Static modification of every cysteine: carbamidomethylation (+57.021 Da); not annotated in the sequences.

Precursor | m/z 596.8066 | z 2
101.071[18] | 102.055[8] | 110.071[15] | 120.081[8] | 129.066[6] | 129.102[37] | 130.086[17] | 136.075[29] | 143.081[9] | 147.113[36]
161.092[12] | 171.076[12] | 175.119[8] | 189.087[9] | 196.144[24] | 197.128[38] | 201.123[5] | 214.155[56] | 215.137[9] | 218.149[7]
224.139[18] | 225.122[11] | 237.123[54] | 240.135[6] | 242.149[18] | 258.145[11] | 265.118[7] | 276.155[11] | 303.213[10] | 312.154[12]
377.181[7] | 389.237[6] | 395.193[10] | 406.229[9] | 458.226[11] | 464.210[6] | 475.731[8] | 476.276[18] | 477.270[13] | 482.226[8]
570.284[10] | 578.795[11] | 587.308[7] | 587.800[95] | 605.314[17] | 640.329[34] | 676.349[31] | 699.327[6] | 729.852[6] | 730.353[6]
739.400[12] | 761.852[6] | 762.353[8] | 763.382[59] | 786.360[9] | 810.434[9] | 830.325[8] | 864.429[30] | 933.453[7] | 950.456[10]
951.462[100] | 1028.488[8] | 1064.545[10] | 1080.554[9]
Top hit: QLSTSAESLEK [0.99]
PTMs: none; Molecular formula: C49H85N13O21; Precursor mass error: +0.3 ppm; Matched intensity: 61%; Residues the ladder does not order: E7-S8
Peak identities: 101.071 a1, 102.055 Imm-E, 129.102 y1-H2O, 130.086 y1-NH3, 147.113 y1, 161.092 int(ST-CO), 171.076 int(ST-H2O), 189.087 int(ST), 201.123 int(LS), 214.155 a2, 224.139 b2-H2O, 225.122 b2-NH3, 242.149 b2, 258.145 y2-H2O, 276.155 y2, 312.154 b3-NH3, 389.237 y3, 570.284 b6-H2O, 587.308 y5-H2O, 587.800 precursor-H2O 2+, 605.314 y5, 676.349 y6, 699.327 b7-H2O, 763.382 y7, 786.360 b8-H2O, 864.429 y8, 933.453 y9-H2O, 951.462 y9, 1028.488 b10-H2O, 1064.545 y10
Another precursor seems to contribute: TYGGHGEQM[Oxidation]AVYASTAK (3+, m/z 596.27): 218.149 y2, 265.118 b2, 406.229 y4, 640.329 y6, 739.400 y7, 810.434 y8

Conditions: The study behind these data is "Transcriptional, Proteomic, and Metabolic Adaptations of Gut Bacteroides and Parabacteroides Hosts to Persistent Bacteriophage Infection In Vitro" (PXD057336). Enzymatic digestion was performed using trypsin. The mass spectrometer used was Orbitrap Exploris 480, with HCD as the fragmentation method.